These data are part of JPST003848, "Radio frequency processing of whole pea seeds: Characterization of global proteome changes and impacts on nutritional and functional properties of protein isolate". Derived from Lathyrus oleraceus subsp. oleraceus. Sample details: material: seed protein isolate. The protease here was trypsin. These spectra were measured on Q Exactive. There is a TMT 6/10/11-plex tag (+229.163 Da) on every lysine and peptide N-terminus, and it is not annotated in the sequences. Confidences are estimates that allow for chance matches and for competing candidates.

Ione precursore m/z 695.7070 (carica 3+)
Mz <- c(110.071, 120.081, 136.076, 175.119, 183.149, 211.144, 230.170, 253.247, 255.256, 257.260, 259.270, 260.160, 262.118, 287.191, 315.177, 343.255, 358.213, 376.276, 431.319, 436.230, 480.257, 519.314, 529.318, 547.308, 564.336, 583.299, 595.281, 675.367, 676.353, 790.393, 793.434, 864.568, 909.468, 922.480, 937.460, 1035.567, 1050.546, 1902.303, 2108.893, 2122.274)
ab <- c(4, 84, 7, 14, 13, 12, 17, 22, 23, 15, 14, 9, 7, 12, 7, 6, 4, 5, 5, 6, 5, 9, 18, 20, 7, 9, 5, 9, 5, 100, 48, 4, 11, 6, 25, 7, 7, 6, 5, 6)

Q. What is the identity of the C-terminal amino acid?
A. R, that is, arginine.

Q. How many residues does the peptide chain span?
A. The peptide is 15 residues long.

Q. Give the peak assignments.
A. b5 at 790.393, immonium F at 120.081, y6 at 793.434, b6 at 937.460, b3 at 547.308, cleaved tag at 230.170, y1 at 175.119, internal-PL-CO at 183.149, internal-PL at 211.144, b1 at 287.191, a6 at 909.468, b4 at 675.367, a3 at 519.314, y4 at 583.299, y8 at 1035.567, b7 at 1050.546, internal-FN at 262.118, immonium Y at 136.076, y7 at 922.480, y3 at 436.230, internal-PLF at 358.213

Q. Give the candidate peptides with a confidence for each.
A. GPYQDFLLEPLFNFR
Certainty: firm, 99%

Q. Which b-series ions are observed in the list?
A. b1, b3, b4, b5, b6 and b7.

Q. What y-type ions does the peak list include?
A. y1, y3, y4, y6, y7 and y8.

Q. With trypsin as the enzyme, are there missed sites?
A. Zero.

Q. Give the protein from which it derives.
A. Uncharacterized protein (KIW84_075763, A0A9D4ZYH8, Pisum sativum), residues 819 to 833.